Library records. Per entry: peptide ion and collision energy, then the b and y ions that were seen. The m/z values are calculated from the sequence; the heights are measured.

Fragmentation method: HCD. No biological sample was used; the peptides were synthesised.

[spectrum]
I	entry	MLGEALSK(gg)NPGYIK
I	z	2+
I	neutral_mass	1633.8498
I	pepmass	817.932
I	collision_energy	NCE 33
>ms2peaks
[147.1128:14] (y1)
[245.1318:32] (b2)
[260.1969:17] (y2)
[302.1533:23] (b3)
[423.2602:8] (y3)
[431.1959:8] (b4)
[467.2613:1] (y7^2)
[480.2816:6] (y4)
[502.2330:10] (b5)
[510.7773:4] (y8^2)
[567.3193:6] (y9^2)
[577.3344:100] (y5)
[602.8379:4] (y10^2)
[615.3171:4] (b6)
[667.3591:3] (y11^2)
[691.3774:37] (y6)
[695.8699:6] (y12^2)
[702.3491:2] (b7)
[752.4119:3] (y13^2)
[933.5153:20] (y7)
[944.4870:3] (b8)
[1020.5472:71] (y8)
[1058.5299:6] (b9)
[1133.6313:38] (y9)
[1204.6685:28] (y10)
[1212.6041:1] (b11)
[1333.7111:4] (y11)
[1375.6675:2] (b12)
[1390.7325:26] (y12)
[1503.8165:2] (y13)

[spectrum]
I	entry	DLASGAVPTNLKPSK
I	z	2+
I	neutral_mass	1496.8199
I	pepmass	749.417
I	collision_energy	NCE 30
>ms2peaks
[147.1128:4] (y1)
[229.1183:31] (b2)
[234.1448:3] (y2)
[300.1554:17] (b3)
[331.1976:21] (y3)
[387.1874:4] (b4)
[442.7636:7] (y8^2)
[444.2089:5] (b5)
[459.2926:8] (y4)
[492.2979:1] (y9^2)
[515.2460:26] (b6)
[556.3271:3] (y11^2)
[572.3766:2] (y5)
[599.8431:5] (y12^2)
[614.3144:7] (b7)
[635.3617:6] (y13^2)
[686.4196:2] (y6)
[691.9037:2] (y14^2)
[787.4672:3] (y7)
[884.5200:100] (y8)
[983.5884:19] (y9)
[1039.5419:1] (b11)
[1054.6255:7] (y10)
[1111.6470:17] (y11)
[1198.6790:18] (y12)
[1269.7162:6] (y13)

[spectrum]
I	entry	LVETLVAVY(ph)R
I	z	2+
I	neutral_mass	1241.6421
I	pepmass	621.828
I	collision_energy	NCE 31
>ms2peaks
[175.1190:11] (y1)
[213.1598:43] (b2)
[342.2024:9] (b3)
[418.1486:13] (y2)
[443.2500:17] (b4)
[517.2170:25] (y3)
[556.3341:4] (b5)
[588.2542:88] (y4)
[687.3226:100] (y5)
[800.4066:34] (y6)
[901.4543:49] (y7)
[1030.4969:48] (y8)
[1129.5653:4] (y9)

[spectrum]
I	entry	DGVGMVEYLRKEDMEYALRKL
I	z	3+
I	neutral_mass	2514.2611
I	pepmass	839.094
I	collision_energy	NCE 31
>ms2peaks
[132.1019:6] (y1)
[173.0557:7] (b2)
[260.1969:7] (y2)
[272.1241:10] (b3)
[329.1456:14] (b4)
[460.1860:12] (b5)
[512.2864:3] (y8^2)
[529.3820:3] (y4)
[559.2545:4] (b6)
[600.4191:6] (y5)
[689.3452:4] (b12^2)
[698.3687:4] (y11^2)
[746.8586:9] (b13^2)
[763.4825:14] (y6)
[776.4193:12] (y12^2)
[832.9612:7] (y13^2)
[892.5251:7] (y7)
[914.4929:30] (y14^2)
[979.0142:56] (y15^2)
[1023.5656:23] (y8)
[1028.5485:76] (y16^2)
[1094.0687:33] (y17^2)
[1122.5793:100] (y18^2)
[1138.5925:6] (y9)
[1172.1136:5] (y19^2)

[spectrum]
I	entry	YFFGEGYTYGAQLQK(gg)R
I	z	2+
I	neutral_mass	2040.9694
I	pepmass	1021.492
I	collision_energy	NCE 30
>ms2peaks
[175.1190:22] (y1)
[311.1390:47] (b2)
[417.2568:20] (y2)
[458.2074:5] (b3)
[515.2289:5] (b4)
[545.3154:26] (y3)
[644.2715:7] (b5)
[658.3995:31] (y4)
[701.2930:6] (b6)
[786.4581:31] (y5)
[792.8919:9] (y13^2)
[857.4952:22] (y6)
[866.4261:15] (y14^2)
[914.5167:100] (y7)
[1077.5800:75] (y8)
[1178.6277:86] (y9)
[1341.6909:19] (y10)
[1398.7124:49] (y11)
[1527.7550:10] (y12)
[1584.7765:20] (y13)
[1731.8448:9] (y14)

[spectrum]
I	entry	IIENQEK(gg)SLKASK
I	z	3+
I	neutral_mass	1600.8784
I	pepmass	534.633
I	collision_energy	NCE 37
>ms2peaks
[147.1128:47] (y1)
[227.1754:44] (b2)
[234.1448:82] (y2)
[305.1819:100] (y3)
[317.2001:3] (y6^2)
[356.2180:3] (b3)
[433.2769:61] (y4)
[438.2691:6] (y7^2)
[502.7904:5] (y8^2)
[546.3610:28] (y5)
[566.8196:14] (y9^2)
[598.3195:6] (b5)
[623.8411:46] (y10^2)
[633.3930:93] (y6)
[688.3624:53] (y11^2)
[744.9045:27] (y12^2)
[875.5309:50] (y7)
[969.5000:6] (b7)
[1004.5735:47] (y8)
[1132.6321:16] (y9)
[1246.6750:10] (y10)

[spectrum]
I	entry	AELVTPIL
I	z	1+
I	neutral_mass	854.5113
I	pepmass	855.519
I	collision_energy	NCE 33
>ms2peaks
[201.0870:68] (b2)
[245.1860:20] (y2)
[314.1711:93] (b3)
[342.2387:100] (y3)
[413.2395:20] (b4)
[443.2864:44] (y4)
[514.2871:19] (b5)
[611.3399:6] (b6)
[724.4240:2] (b7)

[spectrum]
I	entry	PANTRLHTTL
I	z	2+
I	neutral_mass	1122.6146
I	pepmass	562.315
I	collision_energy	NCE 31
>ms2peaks
[132.1019:11] (y1)
[169.0972:48] (b2)
[233.1496:35] (y2)
[283.1401:12] (b3)
[334.1973:15] (y3)
[395.7196:92] (b7^2)
[446.2434:91] (b8^2)
[471.2562:15] (y4)
[496.7672:60] (b9^2)
[513.7881:14] (y9^2)
[540.2889:31] (b5)
[653.3729:29] (b6)
[740.4413:13] (y6)
[790.4318:100] (b7)
[841.4890:26] (y7)
[891.4796:12] (b8)
[955.5320:84] (y8)
[1026.5691:80] (y9)

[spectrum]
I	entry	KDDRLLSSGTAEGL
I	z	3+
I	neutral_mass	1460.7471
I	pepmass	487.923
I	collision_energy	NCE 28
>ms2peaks
[132.1019:64] (y1)
[189.1234:97] (y2)
[244.1292:3] (b2)
[318.1660:5] (y3)
[359.1561:3] (b3)
[458.2484:2] (b8^2)
[486.7591:5] (b9^2)
[537.2829:44] (b10^2)
[572.8015:91] (b11^2)
[637.3228:100] (b12^2)
[665.8335:89] (b13^2)
[741.4254:9] (b6)
[828.4574:3] (b7)
[915.4894:2] (b8)
[972.5109:4] (b9)
[1073.5586:2] (b10)
[1144.5957:4] (b11)

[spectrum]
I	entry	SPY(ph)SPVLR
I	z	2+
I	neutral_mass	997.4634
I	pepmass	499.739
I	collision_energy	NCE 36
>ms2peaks
[175.1190:17] (y1)
[185.0921:8] (b2)
[242.6657:2] (y4^2)
[288.2030:7] (y2)
[387.2714:3] (y3)
[428.1217:9] (b3)
[456.2230:100] (y7^2)
[484.3242:27] (y4)
[515.1537:4] (b4)
[571.3562:35] (y5)
[711.2750:1] (b6)
[814.3859:36] (y6)
[824.3590:1] (b7)
[911.4387:4] (y7)

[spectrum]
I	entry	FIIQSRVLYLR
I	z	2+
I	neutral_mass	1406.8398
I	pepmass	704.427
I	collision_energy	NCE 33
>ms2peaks
[175.1190:100] (y1)
[261.1598:75] (b2)
[288.2030:11] (y2)
[374.2438:9] (b3)
[410.2636:2] (y6^2)
[422.7556:5] (b7^2)
[451.2664:18] (y3)
[453.7796:3] (y7^2)
[479.2976:2] (b8^2)
[517.8089:8] (y8^2)
[560.8293:3] (b9^2)
[564.3504:15] (y4)
[574.3510:18] (y9^2)
[630.8929:5] (y10^2)
[663.4188:22] (y5)
[745.4355:11] (b6)
[844.5040:10] (b7)
[906.5519:3] (y7)
[957.5880:23] (b8)
[1120.6514:30] (b9)
[1147.6946:3] (y9)
[1233.7354:40] (b10)